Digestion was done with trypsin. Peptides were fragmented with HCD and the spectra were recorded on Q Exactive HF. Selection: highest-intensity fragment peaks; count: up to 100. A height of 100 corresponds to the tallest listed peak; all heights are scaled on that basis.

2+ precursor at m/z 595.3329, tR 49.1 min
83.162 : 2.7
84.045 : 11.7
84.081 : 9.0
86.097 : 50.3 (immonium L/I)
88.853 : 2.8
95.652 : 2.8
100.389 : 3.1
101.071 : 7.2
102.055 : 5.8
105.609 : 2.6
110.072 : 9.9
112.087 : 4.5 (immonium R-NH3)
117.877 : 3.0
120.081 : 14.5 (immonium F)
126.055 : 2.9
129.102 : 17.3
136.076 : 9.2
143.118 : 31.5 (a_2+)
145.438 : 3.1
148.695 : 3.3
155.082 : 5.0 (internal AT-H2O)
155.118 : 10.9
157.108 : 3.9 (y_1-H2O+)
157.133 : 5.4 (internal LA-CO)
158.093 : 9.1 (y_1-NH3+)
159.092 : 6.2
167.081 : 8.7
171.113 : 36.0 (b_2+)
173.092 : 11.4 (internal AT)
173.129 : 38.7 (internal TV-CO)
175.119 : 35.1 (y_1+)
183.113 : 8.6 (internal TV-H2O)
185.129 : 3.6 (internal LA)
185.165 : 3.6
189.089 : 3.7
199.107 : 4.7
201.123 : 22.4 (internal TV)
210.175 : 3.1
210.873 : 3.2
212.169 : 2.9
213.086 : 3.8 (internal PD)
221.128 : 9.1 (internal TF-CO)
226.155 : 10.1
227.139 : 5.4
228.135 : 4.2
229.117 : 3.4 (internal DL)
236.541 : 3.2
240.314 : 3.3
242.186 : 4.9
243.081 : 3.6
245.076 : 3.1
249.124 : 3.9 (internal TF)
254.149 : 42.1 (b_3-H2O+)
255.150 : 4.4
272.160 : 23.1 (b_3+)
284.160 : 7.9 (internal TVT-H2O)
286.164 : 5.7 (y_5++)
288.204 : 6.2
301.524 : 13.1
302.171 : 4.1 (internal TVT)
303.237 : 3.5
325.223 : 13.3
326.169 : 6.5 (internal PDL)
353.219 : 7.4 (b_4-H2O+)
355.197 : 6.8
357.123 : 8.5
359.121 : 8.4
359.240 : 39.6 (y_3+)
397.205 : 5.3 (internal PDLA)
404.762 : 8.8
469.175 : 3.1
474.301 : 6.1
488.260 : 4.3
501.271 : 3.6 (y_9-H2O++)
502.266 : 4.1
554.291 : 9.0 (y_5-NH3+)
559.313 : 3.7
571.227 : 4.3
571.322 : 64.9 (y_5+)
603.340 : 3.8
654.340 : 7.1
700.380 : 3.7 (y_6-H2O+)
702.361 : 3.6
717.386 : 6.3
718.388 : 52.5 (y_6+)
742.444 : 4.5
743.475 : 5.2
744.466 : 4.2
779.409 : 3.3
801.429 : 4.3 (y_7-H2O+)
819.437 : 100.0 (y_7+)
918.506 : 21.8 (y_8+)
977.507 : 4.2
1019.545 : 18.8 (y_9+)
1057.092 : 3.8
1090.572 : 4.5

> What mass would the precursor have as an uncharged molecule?
By the relation M = (m/z − 1.00728) × 2, M is 1188.651 Da.

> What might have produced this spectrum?
VATVTFPDLAR
Posterior probability: 0.98

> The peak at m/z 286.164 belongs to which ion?
mz=286.164; ion=y_5++; description=the last 5 residues (PDLAR), charge 2+

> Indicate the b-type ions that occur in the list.
b2 and b3.

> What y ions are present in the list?
y1, y3, y5, y6, y7, y8 and y9.